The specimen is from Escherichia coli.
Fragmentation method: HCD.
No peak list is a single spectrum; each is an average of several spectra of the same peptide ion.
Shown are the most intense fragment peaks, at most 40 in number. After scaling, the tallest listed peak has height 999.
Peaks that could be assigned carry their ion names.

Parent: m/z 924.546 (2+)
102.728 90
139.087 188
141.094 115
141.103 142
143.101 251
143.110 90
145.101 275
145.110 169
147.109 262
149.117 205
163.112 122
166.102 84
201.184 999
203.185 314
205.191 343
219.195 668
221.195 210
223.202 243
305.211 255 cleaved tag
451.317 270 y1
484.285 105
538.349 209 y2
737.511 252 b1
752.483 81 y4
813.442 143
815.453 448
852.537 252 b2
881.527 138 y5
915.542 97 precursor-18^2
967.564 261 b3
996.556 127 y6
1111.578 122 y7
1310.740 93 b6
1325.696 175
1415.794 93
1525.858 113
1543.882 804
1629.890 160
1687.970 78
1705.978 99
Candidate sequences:
- (+304.21)-K(+304.21)DDETLSK(+304.21) [99%]
Mods: an iTRAQ 8-plex tag on the N-terminus, an iTRAQ 8-plex tag on K1 and an iTRAQ 8-plex tag on K8
Chemical formula: C59[13C]21H138N19[15N]3O26
Theoretical neutral mass: 1847.0768 Da
Matched intensity: 24%
Bonds covered: 6 of 7